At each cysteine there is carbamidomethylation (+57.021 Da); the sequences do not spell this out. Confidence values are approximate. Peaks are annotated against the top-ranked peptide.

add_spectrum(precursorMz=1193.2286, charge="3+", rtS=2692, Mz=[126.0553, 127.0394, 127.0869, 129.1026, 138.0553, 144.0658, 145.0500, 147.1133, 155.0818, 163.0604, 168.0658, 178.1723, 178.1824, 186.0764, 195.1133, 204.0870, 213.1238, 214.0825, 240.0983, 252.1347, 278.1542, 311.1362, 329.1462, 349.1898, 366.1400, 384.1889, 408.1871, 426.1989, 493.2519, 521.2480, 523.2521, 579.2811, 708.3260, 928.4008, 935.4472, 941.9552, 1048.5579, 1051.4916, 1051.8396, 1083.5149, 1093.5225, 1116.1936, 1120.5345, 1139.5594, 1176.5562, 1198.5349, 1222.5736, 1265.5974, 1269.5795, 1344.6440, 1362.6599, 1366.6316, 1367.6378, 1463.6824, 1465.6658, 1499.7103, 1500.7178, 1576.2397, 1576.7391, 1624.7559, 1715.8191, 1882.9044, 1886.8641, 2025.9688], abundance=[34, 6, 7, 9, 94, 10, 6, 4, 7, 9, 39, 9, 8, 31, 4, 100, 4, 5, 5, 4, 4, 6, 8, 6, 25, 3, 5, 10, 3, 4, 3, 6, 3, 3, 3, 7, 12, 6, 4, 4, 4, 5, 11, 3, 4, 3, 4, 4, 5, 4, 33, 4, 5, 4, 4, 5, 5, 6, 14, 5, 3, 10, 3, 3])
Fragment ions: 147.1133 (y1 +K), 278.1542 (y2 +M), 349.1898 (y3 +A), 579.2811 (y5 +TE), 708.3260 (y6 +Q(+0.98)), 935.4472 (y9 +GAV), 1093.5225 (y11 +GT), 1265.5974 (y13 +AT), 1362.6599 (y14 +P), 1499.7103 (y15 +H), 1882.9044 (y19), 941.9552 (y19^2), 1576.2397 (y35^2), 1624.7559 (y36^2 +P), 329.1462 (b4), 426.1989 (b5 +P), 523.2521 (b6 +P), 129.1026 (y1-H2O), 1176.5562 (y12-H2O), 1344.6440 (y14-H2O), 214.0825 (b3-H2O), 311.1362 (b4-H2O), 408.1871 (b5-H2O), 252.1347 (internal-GPP), 384.1889 (internal-PASQ), 521.2480 (internal-PASQH), 1500.7178 (y15 13C), 1576.7391 (y35^2 13C)
Shortlist: {"SSGPPPPSGSSGSEAAAGAAAPASQHPATGTGAVQ(+0.98)TEAMK selected as M+1": "high"}
Formula: C147H234N44O58S; Monoisotopic mass: 3575.6434 Da; Explained intensity: 27%; Cleavages seen: 14 of 39; Neutral mass: 3576.664 Da (M+1 peak); Order not fixed by the main ion series: S1-P4, P7-A21, P22-Q25, A28-T29, G30-T31, G32-V34, T36-E37

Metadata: Sample details: organism: Mus musculus; material: brain; treatment: sialidase. Protein cleavage by trypsin. Fragmentation: HCD; instrument: Orbitrap Fusion Lumos.